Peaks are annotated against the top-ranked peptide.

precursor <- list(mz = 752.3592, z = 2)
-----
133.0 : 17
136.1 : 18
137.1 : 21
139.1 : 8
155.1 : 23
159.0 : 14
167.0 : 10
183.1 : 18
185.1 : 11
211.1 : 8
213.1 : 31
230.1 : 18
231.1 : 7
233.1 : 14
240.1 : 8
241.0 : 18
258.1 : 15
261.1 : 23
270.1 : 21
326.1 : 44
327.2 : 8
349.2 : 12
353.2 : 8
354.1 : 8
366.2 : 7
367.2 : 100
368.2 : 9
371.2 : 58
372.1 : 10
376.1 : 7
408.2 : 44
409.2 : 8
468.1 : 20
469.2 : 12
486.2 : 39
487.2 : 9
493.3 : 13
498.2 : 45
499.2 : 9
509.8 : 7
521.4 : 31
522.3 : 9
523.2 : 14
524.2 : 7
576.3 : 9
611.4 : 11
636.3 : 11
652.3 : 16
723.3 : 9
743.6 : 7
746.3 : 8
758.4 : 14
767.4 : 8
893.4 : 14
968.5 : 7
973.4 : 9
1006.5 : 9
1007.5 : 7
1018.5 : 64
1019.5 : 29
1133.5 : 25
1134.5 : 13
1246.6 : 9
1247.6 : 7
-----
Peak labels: 133.0 [a_1+], 136.1 [immonium Y], 137.1 [y_1-H2O+], 155.1 [y_1+], 230.1 [a_2+], 240.1 [b_2-H2O+], 258.1 [b_2+], 270.1 [y_2+], 349.2 [y_3-H2O+], 353.2 [b_3-H2O+], 367.2 [y_3+], 368.2 [y_3+ iso1], 371.2 [b_3+], 372.1 [b_3+ iso1], 468.1 [b_4-H2O+], 486.2 [b_4+], 487.2 [b_4+ iso1], 498.2 [y_4+], 499.2 [y_4+ iso1], 509.8 [y_8++], 611.4 [y_5+], 746.3 [b_6+], 758.4 [y_6+], 893.4 [b_7+], 1006.5 [b_8+], 1007.5 [b_8+ iso1], 1018.5 [y_8+], 1019.5 [y_8+ iso1], 1133.5 [y_9+], 1134.5 [y_9+ iso1], 1246.6 [y_10+], 1247.6 [y_10+ iso1]
First choice: C[Carbamidomethyl]PLDPYFIMPDK[Label:13C(6)15N(2)]
Confidence: 0.99
Other contenders: none in contention
Modifications: carbamidomethylation on C1 and a heavy SILAC label on K12; Monoisotopic mass: 1502.7029 Da; Precursor error: +0.6 ppm; Matched intensity: 60%; Bonds covered: 9 of 11; Source protein: DNA replication licensing factor MCM5 (MCM5, P33992); Position in protein: 207-218; Order taken from the database: C1-P2, P5-Y6

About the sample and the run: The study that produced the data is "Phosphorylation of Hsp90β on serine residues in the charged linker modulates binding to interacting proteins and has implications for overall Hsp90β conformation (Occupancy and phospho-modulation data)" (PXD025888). Source species: Homo sapiens. Run on Orbitrap Fusion. Fragment tolerance: 0.5 m/z.